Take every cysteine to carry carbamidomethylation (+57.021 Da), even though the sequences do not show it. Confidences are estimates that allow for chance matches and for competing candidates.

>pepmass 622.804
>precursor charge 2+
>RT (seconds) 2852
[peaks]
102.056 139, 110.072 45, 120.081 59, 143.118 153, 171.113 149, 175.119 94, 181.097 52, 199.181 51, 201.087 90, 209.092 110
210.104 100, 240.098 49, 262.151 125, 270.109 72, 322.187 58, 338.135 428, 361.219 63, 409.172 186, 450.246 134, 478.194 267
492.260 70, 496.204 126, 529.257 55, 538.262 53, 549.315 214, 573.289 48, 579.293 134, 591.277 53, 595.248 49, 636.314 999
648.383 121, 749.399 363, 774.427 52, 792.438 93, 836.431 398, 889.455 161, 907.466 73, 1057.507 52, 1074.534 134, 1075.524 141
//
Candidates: {"[-17.0265]-QPEASIGSMVSR": "99%"}
Chemical formula: C51H85N15O19S; Calculated mass: 1243.5867 Da; Intensity explained: 73%; Source protein: Structure-specific endonuclease subunit EME1 (EME1, Q96AY2); Organism: Homo sapiens; Observed mass: 1243.593 Da; Order taken from the database: Q1-P2
Explained peaks: 102.06 = imm(E), 143.12 = int. IG-CO, 171.11 = int. IG, 175.12 = y1, 181.10 = a2, 201.09 = int. EA, 209.09 = b2, 262.15 = y2, 338.14 = b3, 361.22 = y3, 409.17 = b4, 478.19 = b5-H2O, 492.26 = y4, 496.20 = b5, 579.29 = y5, 591.28 = b6-H2O, 636.31 = y6, 749.40 = y7, 836.43 = y8, 889.46 = y9-H2O, 907.47 = y9

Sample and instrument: The origin of the sample is Homo sapiens. The sample: strain: U2OS; material: cells; method: Q Exactive HF; fraction: F3. Digestion of the proteins employed trypsin. Precursor fragmentation: HCD.